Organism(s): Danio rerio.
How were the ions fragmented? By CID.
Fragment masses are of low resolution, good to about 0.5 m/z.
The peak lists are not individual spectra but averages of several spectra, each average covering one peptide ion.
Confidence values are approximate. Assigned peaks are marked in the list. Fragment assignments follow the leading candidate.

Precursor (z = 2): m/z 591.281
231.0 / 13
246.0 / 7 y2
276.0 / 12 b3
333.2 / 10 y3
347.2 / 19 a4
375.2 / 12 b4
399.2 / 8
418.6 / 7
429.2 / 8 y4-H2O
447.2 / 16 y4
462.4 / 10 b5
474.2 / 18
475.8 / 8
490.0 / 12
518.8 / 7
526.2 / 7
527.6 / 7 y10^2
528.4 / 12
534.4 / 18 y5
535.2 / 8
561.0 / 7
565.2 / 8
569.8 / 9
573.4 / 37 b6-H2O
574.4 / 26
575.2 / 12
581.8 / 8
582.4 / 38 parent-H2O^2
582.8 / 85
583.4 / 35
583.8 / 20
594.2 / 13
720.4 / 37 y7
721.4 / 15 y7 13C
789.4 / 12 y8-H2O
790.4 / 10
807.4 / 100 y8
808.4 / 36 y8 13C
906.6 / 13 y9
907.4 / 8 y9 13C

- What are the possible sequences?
  AGFVSEGSNSAR
Conf.: almost certain

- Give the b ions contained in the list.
  b3, b4 and b5.